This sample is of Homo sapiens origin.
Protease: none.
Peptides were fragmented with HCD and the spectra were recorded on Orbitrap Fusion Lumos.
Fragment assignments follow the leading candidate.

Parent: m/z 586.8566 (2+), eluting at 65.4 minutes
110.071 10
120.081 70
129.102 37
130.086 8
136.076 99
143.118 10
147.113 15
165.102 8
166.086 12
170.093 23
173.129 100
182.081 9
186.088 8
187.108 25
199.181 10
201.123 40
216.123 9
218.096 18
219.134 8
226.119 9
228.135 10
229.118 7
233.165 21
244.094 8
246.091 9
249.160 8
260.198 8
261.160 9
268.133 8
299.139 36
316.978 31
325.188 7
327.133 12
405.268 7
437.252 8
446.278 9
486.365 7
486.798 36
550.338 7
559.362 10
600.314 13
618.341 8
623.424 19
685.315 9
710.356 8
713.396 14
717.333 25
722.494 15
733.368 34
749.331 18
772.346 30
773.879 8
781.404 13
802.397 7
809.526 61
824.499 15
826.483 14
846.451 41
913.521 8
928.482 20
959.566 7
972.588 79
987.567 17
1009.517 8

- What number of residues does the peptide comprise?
  Residues: 10.

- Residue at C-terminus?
  That is lysine (K).

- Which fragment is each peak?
  147.11 [y1] | 260.20 [y2] | 486.37 [y4] | 623.42 [y5] | 722.49 [y6] | 809.53 [y7] | 405.27 [y7++] | 972.59 [y8] | 486.80 [y8++] | 201.12 [b2] | 913.52 [b8] | 129.10 [y1-H2O] | 130.09 [y1-NH3] | 173.13 [a2] | 187.11 [int. SV] | 437.25 [int. SVHL] | 110.07 [immonium H] | 136.08 [immonium Y]

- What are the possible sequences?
  SLYSVHLLLK
How sure: secure

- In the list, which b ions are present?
  b2 and b8.

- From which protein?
  Sodium-coupled neutral amino acid symporter 2 (SLC38A2, Q96QD8), residues 115 to 124 (shared; other genes: 1).